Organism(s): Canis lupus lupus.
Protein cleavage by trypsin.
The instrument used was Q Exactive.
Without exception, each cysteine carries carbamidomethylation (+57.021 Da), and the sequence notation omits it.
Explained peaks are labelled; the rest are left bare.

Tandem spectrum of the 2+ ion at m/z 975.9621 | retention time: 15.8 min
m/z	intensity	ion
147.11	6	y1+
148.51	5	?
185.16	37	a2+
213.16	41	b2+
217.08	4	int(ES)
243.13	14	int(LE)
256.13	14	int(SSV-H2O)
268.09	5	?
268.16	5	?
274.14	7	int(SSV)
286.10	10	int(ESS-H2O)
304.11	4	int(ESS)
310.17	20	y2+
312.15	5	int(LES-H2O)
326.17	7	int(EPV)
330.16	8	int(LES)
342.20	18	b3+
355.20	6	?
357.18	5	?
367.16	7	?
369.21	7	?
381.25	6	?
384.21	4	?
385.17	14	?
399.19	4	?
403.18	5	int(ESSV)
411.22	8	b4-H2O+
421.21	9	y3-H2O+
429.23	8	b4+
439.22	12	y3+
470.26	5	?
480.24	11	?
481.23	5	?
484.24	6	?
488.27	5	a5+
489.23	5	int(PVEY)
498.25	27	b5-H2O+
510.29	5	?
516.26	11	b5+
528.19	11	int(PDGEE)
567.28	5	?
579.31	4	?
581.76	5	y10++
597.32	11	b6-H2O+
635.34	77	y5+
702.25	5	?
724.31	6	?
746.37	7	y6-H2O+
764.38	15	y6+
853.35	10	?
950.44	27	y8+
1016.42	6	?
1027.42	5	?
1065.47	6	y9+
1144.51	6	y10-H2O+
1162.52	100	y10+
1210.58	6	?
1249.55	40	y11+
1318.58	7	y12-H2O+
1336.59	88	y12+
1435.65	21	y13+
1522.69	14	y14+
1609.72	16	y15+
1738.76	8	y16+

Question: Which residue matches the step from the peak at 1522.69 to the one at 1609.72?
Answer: That is a gap of 87.03, so it matches serine (S) (residue mass 87.03).

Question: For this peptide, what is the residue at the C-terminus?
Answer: K, that is, lysine.

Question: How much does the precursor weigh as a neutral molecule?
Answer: 1949.910 Da, obtained as 2 × (m/z − 1.00728).

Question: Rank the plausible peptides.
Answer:
* VLESSVSSPDGEEPVEYK, probability 0.99

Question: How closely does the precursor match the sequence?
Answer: Using the theoretical m/z of 975.9626, one obtains an error of -0.5 ppm.

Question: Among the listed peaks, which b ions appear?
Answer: b2, b3, b4 and b5.

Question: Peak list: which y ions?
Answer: y1, y2, y3, y5, y6, y8, y9, y10, y11, y12, y13, y14, y15 and y16.